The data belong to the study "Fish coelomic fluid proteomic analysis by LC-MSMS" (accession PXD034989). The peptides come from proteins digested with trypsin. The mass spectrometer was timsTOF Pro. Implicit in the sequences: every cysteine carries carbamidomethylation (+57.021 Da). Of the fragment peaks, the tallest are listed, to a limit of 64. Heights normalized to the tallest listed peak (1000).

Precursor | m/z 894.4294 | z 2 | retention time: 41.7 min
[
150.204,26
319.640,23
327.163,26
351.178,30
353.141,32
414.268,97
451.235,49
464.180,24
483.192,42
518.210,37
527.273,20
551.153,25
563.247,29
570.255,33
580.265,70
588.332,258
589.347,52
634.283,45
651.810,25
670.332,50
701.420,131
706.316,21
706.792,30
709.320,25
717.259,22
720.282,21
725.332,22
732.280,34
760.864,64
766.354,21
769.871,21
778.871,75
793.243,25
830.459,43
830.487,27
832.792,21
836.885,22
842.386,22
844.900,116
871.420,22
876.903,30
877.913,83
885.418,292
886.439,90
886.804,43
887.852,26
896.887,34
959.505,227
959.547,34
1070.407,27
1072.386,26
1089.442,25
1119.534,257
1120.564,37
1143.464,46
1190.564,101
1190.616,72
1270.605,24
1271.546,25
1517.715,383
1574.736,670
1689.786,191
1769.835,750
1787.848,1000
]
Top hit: VNGPTEACEEISSPVAK
Conf.: 0.99
Explained intensity: 61%
Cleavages seen: 10 of 16
Measured neutral mass: 1786.844 Da
Order taken from the database: P4-E6, P14-K17
Matched peaks: 414.268 is y4, 588.332 is y6 +SS, 701.420 is y7 +I, 830.459 is y8 +E, 959.505 is y9 +E, 1119.534 is y10 +C, 1190.564 is y11 +A, 1517.715 is y14 +PTE, 1574.736 is y15 +G, 844.900 is y16²⁺ +N, 778.871 is y15-H2O²⁺, 451.235 is b5-H2O, 580.265 is b6-H2O, 1070.407 is b10-NH3, 885.418 is precursor-H2O²⁺, 1787.848 is precursor